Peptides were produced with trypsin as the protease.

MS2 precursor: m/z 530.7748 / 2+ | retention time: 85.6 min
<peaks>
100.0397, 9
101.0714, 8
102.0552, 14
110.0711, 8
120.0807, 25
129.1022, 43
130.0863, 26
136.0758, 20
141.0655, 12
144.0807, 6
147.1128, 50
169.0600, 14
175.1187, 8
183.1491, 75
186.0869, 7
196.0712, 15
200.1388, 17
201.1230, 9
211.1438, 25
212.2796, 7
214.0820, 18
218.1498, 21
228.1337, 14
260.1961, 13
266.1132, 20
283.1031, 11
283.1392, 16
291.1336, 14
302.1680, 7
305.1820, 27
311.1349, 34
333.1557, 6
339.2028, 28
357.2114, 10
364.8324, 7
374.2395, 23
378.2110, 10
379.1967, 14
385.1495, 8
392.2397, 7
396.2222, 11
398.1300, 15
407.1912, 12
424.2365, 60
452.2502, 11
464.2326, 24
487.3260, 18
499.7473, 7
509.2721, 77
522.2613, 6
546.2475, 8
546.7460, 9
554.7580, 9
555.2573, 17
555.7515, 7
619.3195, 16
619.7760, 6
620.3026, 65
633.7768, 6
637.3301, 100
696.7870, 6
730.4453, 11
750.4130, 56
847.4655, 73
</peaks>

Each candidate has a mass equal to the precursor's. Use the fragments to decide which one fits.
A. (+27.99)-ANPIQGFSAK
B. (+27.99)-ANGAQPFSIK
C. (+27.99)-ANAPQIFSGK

Best fit: A
b and y ions matched in the spectrum: 12 for A, 6 for B and 5 for C.

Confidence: strong, 90%
Labelled peaks: 637.3301: y6; 509.2721: y5; 183.1491: PI-CO internal; 847.4655: y8; 620.3026: y6-NH3; 424.2365: y8^2; 750.4130: y7; 147.1128: y1; 129.1022: y1-H2O; 311.1349: b3; 339.2028: PIQ internal; 305.1820: y3; 130.0863: y1-NH3; 120.0807: imm F; 211.1438: PI internal; 218.1498: y2; 214.0820: b2; 200.1388: y2-H2O; 619.3195: y6-H2O; 283.1392: a3; 196.0712: b2-H2O; 407.1912: b4-NH3; 396.2222: PIQG internal; 452.2502: y4; 201.1230: y2-NH3; 100.0397: b1; 101.0714: imm Q; 186.0869: a2; 522.2613: precursor-NH3^2; 333.1557: QGF internal